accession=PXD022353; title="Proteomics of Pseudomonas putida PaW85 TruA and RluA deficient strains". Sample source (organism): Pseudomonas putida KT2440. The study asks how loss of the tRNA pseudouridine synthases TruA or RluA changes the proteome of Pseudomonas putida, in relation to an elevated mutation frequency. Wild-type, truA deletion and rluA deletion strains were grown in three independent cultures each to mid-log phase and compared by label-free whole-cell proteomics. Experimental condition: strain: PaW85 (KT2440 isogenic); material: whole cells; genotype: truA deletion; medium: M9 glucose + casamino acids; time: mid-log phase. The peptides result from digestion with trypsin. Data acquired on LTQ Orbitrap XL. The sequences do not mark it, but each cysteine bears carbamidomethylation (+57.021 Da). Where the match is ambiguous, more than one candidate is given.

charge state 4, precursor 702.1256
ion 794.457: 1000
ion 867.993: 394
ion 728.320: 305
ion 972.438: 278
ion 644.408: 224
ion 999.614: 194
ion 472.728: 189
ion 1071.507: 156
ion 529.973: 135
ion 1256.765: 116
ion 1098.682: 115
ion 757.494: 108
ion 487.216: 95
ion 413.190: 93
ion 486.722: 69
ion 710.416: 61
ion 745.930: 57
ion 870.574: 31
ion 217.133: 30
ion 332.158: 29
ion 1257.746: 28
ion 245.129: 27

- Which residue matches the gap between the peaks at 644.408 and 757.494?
  Taking the difference yields 113.086, in agreement with leucine or isoleucine (L/I), residue mass 113.084.

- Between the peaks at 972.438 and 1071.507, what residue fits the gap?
  The distance between the peaks is 99.069, which fits the residue mass of valine (V), 99.068.

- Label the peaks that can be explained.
  644.41 [y6], 757.49 [y7 +I], 870.57 [y8 +L], 999.61 [y9 +E], 1098.68 [y10 +V], 1256.77 [y12 +SA], 710.42 [y13++ +Y], 745.93 [y14++ +A], 794.46 [y15++ +P], 529.97 [y15+++], 867.99 [y16++ +F], 487.22 [b5], 728.32 [b8 +PSG], 413.19 [b9++ +P], 972.44 [b10 +F], 486.72 [b10++], 1071.51 [b11 +V], 217.13 [internal PF-CO], 245.13 [internal PF], 332.16 [internal PAY]

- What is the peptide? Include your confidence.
  ADGKDPSGPFVFPAYSAVELIAQGIKK
How sure: 0.99

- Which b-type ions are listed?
  b5, b8, b9, b10 and b11.